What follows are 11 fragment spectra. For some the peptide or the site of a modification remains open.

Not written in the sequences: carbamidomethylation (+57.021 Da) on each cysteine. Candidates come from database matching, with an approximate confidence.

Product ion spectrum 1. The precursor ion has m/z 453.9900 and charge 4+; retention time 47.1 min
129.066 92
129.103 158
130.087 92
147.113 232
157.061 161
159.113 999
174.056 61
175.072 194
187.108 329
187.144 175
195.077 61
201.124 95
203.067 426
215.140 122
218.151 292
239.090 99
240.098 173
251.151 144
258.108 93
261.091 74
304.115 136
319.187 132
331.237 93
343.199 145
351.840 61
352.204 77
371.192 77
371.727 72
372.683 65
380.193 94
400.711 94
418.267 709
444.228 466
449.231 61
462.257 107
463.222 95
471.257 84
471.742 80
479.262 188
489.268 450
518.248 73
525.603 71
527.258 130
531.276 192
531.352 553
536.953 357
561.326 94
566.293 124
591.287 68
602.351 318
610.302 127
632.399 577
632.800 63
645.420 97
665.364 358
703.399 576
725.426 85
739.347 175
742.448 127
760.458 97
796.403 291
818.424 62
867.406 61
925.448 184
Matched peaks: 147.113: y1+, 218.151: y2+, 331.237: y3+, 418.267: y4+, 531.352: y5+, 632.399: y6+, 760.458: y7+, 187.108: b2+, 566.293: b5+, 665.364: b6+, 796.403: b7+, 925.448: b8+, 527.258: b9++, 591.287: b10++, 129.103: y1-H2O+, 130.087: y1-NH3+, 201.124: y2-NH3+, 742.448: y7-H2O+, 371.727: y7-H2O++, 518.248: b9-H2O++, 632.800: b11-H2O++, 159.113: a2+, 187.144: int TL-CO, 215.140: int TL, 240.098: int EQ-H2O, 251.151: int LH, 258.108: int EQ, 261.091: int ME, 343.199: int QTL, 380.193: int LHE, 471.257: int QQTL, 479.262: int VLHE
Peptide matches:
1) SVLHEVMEQQTLSIAK - 90%
Theoretical neutral mass: 1811.9451 Da
Precursor error: -7.8 ppm
Organism: Homo sapiens
Probable second peptide in the scan: SDTIENVK [z=2] - 203.067: b2+, 304.115: b3+, 489.268: y4+, 602.351: y5+, 703.399: y6+, 818.424: y7+

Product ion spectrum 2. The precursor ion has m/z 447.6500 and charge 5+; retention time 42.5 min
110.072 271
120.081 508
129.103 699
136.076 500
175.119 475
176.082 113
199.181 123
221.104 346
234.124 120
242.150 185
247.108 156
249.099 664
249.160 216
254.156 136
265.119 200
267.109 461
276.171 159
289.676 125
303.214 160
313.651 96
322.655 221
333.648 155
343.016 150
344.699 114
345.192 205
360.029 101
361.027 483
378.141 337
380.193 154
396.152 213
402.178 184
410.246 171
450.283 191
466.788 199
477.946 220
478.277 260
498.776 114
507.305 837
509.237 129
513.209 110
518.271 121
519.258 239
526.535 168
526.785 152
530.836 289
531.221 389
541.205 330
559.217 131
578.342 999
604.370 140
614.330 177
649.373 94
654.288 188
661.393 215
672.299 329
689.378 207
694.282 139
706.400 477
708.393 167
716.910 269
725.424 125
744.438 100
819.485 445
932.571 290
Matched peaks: 175.119: y1+, 303.214: y2+, 450.283: y3+, 507.305: y4+, 254.156: y4++, 578.342: y5+, 289.676: y5++, 706.400: y6+, 819.485: y7+, 410.246: y7++, 932.571: y8+, 466.788: y8++, 530.836: y9++, 604.370: y10++, 661.393: y11++, 725.424: y12++, 380.193: b3+, 509.237: b4+, 672.299: b5+, 689.378: y6-NH3+, 345.192: y6-NH3++, 716.910: y12-NH3++, 654.288: b5-H2O+, 242.150: int IQ, 249.099: int EH-H2O, 267.109: int EH, 276.171: int FK, 378.141: int EHE-H2O, 396.152: int EHE, 518.271: int QNFK, 519.258: int YIQN, 559.217: int EHEY, 110.072: imm. H, 120.081: imm. F, 136.076: imm. Y
Peptide matches:
1) LEHEYIQNFKILQAGFKR - 99%
Theoretical neutral mass: 2233.2008 Da
Precursor error: +5.7 ppm
Organism: Homo sapiens

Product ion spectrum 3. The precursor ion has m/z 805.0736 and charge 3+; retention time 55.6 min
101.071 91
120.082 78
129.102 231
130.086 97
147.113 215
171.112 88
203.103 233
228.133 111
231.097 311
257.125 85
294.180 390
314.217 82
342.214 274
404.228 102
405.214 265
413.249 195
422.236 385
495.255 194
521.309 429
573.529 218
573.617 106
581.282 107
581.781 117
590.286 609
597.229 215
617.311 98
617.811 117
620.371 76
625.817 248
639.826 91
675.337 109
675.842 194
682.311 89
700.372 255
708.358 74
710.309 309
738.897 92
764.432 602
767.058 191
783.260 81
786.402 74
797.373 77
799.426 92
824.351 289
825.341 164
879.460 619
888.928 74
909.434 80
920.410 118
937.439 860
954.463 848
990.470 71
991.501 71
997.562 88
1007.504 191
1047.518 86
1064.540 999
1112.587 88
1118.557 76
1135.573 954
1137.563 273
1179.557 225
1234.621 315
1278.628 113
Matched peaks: 147.113: y1+, 294.180: y2+, 422.236: y3+, 521.309: y4+, 620.371: y5+, 764.432: y7+, 879.460: y8+, 1007.504: y9+, 1064.540: y10+, 1135.573: y11+, 1234.621: y12+, 231.097: b2+, 824.351: b7+, 1179.557: b10+, 590.286: b10++, 1278.628: b11+, 639.826: b11++, 675.337: b12++, 129.102: y1-H2O+, 130.086: y1-NH3+, 404.228: y3-H2O+, 405.214: y3-NH3+, 990.470: y9-NH3+, 495.255: y9-H2O++, 1047.518: y10-NH3+, 1118.557: y11-NH3+, 581.282: b10-H2O++, 581.781: b10-NH3++, 888.928: b17-NH3++, 203.103: a2+, 171.112: int VA, 228.133: int IN, 257.125: int AGQ, 101.071: imm. Q, 120.082: imm. F
Peptide matches:
1) TENNDHINLKVAGQDGSVVQFK - 65%
2) TENNN[+0.9840]HINLKVAGQDGSVVQFK - 10%
3) TENN[+0.9840]NHINLKVAGQDGSVVQFK - 10%
4) TEN[+0.9840]NNHINLKVAGQDGSVVQFK - 5%

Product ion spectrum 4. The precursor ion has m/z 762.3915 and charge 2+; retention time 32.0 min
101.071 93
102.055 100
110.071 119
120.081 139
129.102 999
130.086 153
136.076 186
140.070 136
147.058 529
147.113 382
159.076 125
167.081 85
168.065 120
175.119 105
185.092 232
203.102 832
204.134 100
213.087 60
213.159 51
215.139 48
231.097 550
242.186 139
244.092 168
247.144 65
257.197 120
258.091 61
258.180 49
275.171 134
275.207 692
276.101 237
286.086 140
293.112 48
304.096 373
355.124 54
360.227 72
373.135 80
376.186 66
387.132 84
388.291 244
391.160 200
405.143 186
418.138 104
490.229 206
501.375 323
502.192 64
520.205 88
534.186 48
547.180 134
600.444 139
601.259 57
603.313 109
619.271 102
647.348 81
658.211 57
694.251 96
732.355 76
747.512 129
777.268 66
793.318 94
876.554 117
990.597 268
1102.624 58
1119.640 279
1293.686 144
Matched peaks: 147.113: y1+, 275.207: y2+, 388.291: y3+, 501.375: y4+, 600.444: y5+, 747.512: y6+, 876.554: y7+, 990.597: y8+, 1119.640: y9+, 405.143: b3+, 534.186: b4+, 777.268: b6+, 129.102: y1-H2O+, 130.086: y1-NH3+, 257.197: y2-H2O+, 258.180: y2-NH3+, 387.132: b3-H2O+, 355.124: int ENE-H2O, 360.227: int FVL, 373.135: int ENE, 376.186: int EFV, 391.160: int NEF, 490.229: int NEFV, 520.205: int ENEF, 102.055: imm. E, 120.081: imm. F
Peptide matches:
1) [+43.0058]-TEMENEFVLIKK - 90%
2) [+43.0058]-TMEENEFVLIKK - 10%
Theoretical neutral mass: 1522.7701 Da
Precursor error: -1.1 ppm
Organism: Homo sapiens

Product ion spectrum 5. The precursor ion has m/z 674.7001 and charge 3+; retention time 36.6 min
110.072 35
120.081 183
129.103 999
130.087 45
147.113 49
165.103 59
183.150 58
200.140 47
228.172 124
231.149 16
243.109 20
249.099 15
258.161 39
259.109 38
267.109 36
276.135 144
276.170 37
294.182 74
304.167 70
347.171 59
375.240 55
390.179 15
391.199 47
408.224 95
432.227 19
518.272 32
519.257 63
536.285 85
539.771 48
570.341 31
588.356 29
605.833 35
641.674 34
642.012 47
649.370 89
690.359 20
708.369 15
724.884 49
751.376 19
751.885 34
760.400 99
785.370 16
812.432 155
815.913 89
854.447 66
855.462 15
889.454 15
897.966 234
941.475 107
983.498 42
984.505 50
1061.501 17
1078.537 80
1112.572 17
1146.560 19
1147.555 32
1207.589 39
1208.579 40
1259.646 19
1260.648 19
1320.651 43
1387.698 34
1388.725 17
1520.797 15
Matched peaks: 147.113: y1+, 294.182: y2+, 408.224: y3+, 536.285: y4+, 649.370: y5+, 812.432: y6+, 941.475: y7+, 1078.537: y8+, 539.771: y8++, 1207.589: y9+, 1320.651: y10+, 724.884: y11++, 760.400: y12++, 897.966: y14++, 641.674: y15+++, 228.172: b2+, 375.240: b3+, 605.833: b10++, 129.103: y1-H2O+, 130.087: y1-NH3+, 276.170: y2-H2O+, 391.199: y3-NH3+, 518.272: y4-H2O+, 519.257: y4-NH3+, 1061.501: y8-NH3+, 751.885: y12-NH3++, 815.913: y13-NH3++, 889.454: y14-NH3++, 200.140: int AK, 243.109: int QN, 249.099: int EH-H2O, 267.109: int EH, 276.135: int FQ, 347.171: int FQA, 390.179: int QNF, 110.072: imm. H, 120.081: imm. F, 642.012: y15+++ iso1
Peptide matches:
1) VKFQAKLEHEYIQNFK - 99%
Theoretical neutral mass: 2021.0734 Da
Precursor error: +2.5 ppm
Organism: Homo sapiens

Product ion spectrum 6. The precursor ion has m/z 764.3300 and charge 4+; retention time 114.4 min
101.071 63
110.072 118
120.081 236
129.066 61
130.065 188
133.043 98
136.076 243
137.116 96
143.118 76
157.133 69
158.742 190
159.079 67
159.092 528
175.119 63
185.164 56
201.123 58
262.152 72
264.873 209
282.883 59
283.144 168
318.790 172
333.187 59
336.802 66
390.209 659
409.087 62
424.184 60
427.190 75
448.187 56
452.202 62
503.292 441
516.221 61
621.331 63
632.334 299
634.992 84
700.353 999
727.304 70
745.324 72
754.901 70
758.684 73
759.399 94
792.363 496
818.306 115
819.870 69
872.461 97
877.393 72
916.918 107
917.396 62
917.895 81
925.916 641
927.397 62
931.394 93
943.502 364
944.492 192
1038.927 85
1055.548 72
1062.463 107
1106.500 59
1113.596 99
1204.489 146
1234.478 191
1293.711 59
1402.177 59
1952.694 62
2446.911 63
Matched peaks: 175.119: y1+, 262.152: y2+, 333.187: y3+, 390.209: y4+, 503.292: y5+, 632.334: y6+, 792.363: y7+, 1106.500: y10+, 819.870: y14++, 877.393: y15++, 925.916: y16++, 1062.463: y19++, 427.190: b4+, 818.306: b8+, 931.394: b9+, 1204.489: b12+, 917.396: b17++, 1038.927: b20++, 916.918: y16-H2O++, 101.071: int AG-CO, 129.066: int AG, 448.187: int SSCI, 745.324: int PN[+0.9840]RNFD, 110.072: imm. H, 120.081: imm. F, 133.043: imm. C(cam), 159.092: imm. W, 917.895: b17++ iso1
Peptide matches:
1) STHTGSSCIGTDPN[+0.9840]RNFDAGWCEIGASR - 85%
2) STHTGSSCIGTDPNRN[+0.9840]FDAGWCEIGASR - 15%
Theoretical neutral mass: 3053.2992 Da
Precursor error: -2.7 ppm
Organism: Homo sapiens

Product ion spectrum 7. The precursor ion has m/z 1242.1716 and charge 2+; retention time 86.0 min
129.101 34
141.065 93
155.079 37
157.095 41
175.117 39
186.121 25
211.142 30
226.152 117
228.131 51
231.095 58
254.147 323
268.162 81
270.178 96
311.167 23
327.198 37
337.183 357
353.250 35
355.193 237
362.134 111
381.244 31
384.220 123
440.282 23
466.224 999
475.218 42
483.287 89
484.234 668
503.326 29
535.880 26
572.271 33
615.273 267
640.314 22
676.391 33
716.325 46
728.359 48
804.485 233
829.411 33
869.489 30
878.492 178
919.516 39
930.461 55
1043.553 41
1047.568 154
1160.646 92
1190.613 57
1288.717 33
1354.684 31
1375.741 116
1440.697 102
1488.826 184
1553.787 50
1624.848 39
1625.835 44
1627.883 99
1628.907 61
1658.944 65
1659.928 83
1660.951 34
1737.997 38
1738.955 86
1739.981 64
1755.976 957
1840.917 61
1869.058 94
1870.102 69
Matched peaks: 503.326: y4+, 804.485: y7+, 919.516: y8+, 1047.568: y10+, 1160.646: y11+, 1288.717: y12+, 1375.741: y13+, 1488.826: y14+, 1658.944: y16+, 1755.976: y17+, 878.492: y17++, 1869.058: y18+, 141.065: b1+, 254.147: b2+, 355.193: b3+, 484.234: b4+, 615.273: b5+, 728.359: b6+, 129.101: y1-H2O+, 1738.955: y17-NH3+, 869.489: y17-H2O++, 337.183: b3-H2O+, 466.224: b4-H2O+, 226.152: a2+, 327.198: a3+, 155.079: int PG, 211.142: int LP, 231.095: int TE, 268.162: int LPG, 362.134: int TEM, 381.244: int LPGI, 475.218: int ITEM
Peptide matches:
1) [+43.0058]-PITEMLPGILSQLGADSLTSLRK - 90%
Theoretical neutral mass: 2482.3465 Da
Precursor error: -7.2 ppm
Organism: Homo sapiens

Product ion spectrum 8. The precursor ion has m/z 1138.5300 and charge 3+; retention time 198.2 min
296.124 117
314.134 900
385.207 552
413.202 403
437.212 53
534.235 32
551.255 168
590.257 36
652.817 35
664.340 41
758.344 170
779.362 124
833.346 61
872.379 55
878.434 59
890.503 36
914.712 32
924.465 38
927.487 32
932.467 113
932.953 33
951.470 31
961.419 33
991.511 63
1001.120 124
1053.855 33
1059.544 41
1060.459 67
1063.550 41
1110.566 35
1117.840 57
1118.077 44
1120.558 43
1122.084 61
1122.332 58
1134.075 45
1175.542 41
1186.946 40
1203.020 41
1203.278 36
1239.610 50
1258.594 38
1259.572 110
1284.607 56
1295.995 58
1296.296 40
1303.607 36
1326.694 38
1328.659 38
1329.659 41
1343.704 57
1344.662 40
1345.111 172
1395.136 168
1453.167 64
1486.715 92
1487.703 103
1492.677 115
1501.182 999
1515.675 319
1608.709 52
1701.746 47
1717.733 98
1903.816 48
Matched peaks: 590.257: y5+, 833.346: y7+, 961.419: y8+, 1303.607: y11+, 1515.675: y13+, 758.344: y13++, 1717.733: y15+, 1903.816: y16+, 1203.020: y20++, 1259.572: y21++, 1395.136: y24++, 1501.182: y26++, 314.134: b3+, 413.202: b4+, 1492.677: y26-NH3++, 296.124: b3-H2O+, 878.434: b9-H2O+, 991.511: b10-H2O+, 385.207: a4+
Peptide matches:
1) PTDVPDTGLLCDLLWSDPDKDVQGWGENDR - 90%
Theoretical neutral mass: 3412.5518 Da
Precursor error: +4.8 ppm
Organism: Homo sapiens

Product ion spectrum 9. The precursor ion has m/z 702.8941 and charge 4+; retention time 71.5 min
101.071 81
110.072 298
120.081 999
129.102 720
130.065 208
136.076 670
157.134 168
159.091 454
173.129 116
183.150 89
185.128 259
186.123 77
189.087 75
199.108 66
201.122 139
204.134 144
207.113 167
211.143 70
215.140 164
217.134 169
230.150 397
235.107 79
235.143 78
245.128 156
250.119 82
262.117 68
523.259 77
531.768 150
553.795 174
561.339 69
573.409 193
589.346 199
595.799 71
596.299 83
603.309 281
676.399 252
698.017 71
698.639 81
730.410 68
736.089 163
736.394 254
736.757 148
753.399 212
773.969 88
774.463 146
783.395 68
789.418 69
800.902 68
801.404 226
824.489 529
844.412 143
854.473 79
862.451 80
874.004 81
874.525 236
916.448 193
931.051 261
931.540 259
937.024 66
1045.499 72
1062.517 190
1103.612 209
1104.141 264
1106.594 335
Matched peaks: 204.134: y2+, 561.339: y5+, 773.969: y14++, 824.489: y15++, 931.051: y17++, 1103.612: y20++, 736.089: y20+++, 230.150: b2+, 603.309: b7+, 801.404: b9+, 1062.517: b11+, 531.768: b11++, 129.102: y1-H2O+, 186.123: y2-H2O+, 783.395: b9-H2O+, 1045.499: b11-NH3+, 523.259: b11-NH3++, 698.639: precursor-NH3++++, 120.081: imm. F
Peptide matches:
1) TKSTGGAPTFNVTVTKTDKTLVLLMGK - 90%
Theoretical neutral mass: 2807.5467 Da
Precursor error: +0.2 ppm
Organism: Homo sapiens

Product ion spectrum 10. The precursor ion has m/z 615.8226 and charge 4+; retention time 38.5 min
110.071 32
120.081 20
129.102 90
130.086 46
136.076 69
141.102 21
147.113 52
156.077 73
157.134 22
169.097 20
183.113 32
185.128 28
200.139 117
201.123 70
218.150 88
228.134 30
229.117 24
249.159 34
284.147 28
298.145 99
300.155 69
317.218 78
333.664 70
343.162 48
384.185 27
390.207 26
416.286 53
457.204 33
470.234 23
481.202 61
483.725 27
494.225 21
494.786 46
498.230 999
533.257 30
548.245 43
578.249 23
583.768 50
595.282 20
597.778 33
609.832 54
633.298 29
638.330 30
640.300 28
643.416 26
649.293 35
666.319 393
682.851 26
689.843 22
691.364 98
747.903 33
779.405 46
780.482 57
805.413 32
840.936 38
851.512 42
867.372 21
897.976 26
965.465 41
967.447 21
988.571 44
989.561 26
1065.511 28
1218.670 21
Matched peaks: 147.113: y1+, 218.150: y2+, 317.218: y3+, 416.286: y4+, 643.416: y6+, 780.482: y7+, 851.512: y8+, 988.571: y9+, 494.786: y9++, 1218.670: y11+, 609.832: y11++, 691.364: y12++, 747.903: y13++, 805.413: y14++, 840.936: y15++, 129.102: y1-H2O+, 130.086: y1-NH3+, 200.139: y2-H2O+, 201.123: y2-NH3+, 682.851: y12-NH3++, 481.202: b4-H2O+, 578.249: b5-H2O+, 300.155: int LAD, 343.162: int IDN, 110.071: imm. H, 136.076: imm. Y
Peptide matches:
1) [+42.0106]-NIDNPALADIYTEHAHQVVVAK - 90%
Theoretical neutral mass: 2459.2445 Da
Precursor error: +6.8 ppm
Organism: Homo sapiens

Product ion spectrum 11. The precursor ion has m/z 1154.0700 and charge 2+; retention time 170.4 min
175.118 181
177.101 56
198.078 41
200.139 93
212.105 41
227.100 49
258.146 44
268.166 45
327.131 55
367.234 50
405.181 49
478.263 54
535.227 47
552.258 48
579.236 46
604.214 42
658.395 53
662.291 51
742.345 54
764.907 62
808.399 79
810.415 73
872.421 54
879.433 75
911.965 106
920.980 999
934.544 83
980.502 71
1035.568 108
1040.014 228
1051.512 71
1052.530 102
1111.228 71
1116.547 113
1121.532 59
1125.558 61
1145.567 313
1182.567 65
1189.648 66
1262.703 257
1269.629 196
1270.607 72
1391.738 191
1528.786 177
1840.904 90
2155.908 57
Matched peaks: 175.118: y1+, 658.395: y5+, 934.544: y7+, 1035.568: y8+, 1262.703: y10+, 1391.738: y11+, 1528.786: y12+, 764.907: y12++, 920.980: y15++, 1125.558: y18++, 911.965: y15-H2O++, 1116.547: y18-H2O++, 177.101: a2+, 1145.567: precursor-NH3++, 327.131: int DPN
Peptide matches:
1) GFFDPNTHENLTYLQLLER - 60%
2) GFFDPNTHENLTYLQLLQ[+0.9840]R - 15%
3) GFFDPNTHENLTYLQ[+0.9840]LLQR - 15%

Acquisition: organism=Homo sapiens. The enzyme used for digestion was trypsin. For these spectra the fragmentation method was HCD.